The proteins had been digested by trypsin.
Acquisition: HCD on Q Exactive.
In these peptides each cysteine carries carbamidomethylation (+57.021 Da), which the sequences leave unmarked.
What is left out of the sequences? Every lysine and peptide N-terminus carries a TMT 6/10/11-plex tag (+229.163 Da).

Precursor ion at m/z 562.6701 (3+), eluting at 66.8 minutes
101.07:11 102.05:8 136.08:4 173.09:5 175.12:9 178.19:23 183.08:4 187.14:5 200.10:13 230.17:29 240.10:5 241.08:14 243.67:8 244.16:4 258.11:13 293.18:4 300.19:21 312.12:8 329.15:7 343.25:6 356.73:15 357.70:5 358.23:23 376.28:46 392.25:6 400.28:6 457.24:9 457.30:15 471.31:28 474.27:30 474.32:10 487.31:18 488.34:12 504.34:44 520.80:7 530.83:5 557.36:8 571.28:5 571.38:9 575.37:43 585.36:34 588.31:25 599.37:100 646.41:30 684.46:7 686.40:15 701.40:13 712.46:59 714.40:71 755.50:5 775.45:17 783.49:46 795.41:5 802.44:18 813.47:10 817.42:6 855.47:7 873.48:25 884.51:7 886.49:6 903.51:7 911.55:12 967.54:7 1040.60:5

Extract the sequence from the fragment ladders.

The precursor at m/z 562.6701, charge 3+, has a neutral mass of 1684.988 Da.

From the C-terminus, the y series, with water plus one proton (19.018) as its origin:
y1 376.28: +357.26 = K(+229.16)
y2 504.34: +128.06 = Q
y3 575.37: +71.03 = A
y4 646.41: +71.04 = A
y5 775.45: +129.04 = E
y6 903.51: +128.06 = Q
Mass difference, last y ion to MH+: 782.49 = a gap that this step does not resolve

We read the b series from the N-terminus, starting from a proton (1.007):
b1 358.23: +357.22 = Q with the terminal +229.16
b2 471.31: +113.08 = L/I
b3 599.37: +128.06 = Q
b4 712.46: +113.09 = L/I
b5 783.49: +71.03 = A
b6 911.55: +128.06 = Q
b7 1040.60: +129.05 = E

The matching sequence is QLQLAQEAAQK, which has a calculated mass of 1684.988 Da. These steps cannot tell L from I.

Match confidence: 0.99
Annotated peaks:
* 599.37 = b3
* 712.46 = b4
* 783.49 = b5
* 376.28 = y1
* 504.34 = y2
* 575.37 = y3
* 646.41 = y4
* 230.17 = cleaved tag
* 471.31 = b2
* 358.23 = b1
* 487.31 = y2-NH3
* 775.45 = y5
* 258.11 = internal QE
* 200.10 = internal AQ
* 911.55 = b6
* 101.07 = imm Q
* 571.38 = a3
* 102.05 = imm E
* 557.36 = y3-H2O
* 684.46 = a4
* 329.15 = internal AQE
* 903.51 = y6
* 886.49 = y6-NH3
* 1040.60 = b7
* 240.10 = internal QE-H2O
* 755.50 = a5
* 244.16 = y2-NH3^2
Probable co-eluting peptide: LGGQEVATLNPTTR (3+, m/z 562.65): y1 175.12, b2 400.28, b3 457.30, y4 474.27, b4 585.36, y5 588.31, y6 701.40, b5 714.40, y7 802.44, b6 813.47, y8 873.48, b7 884.51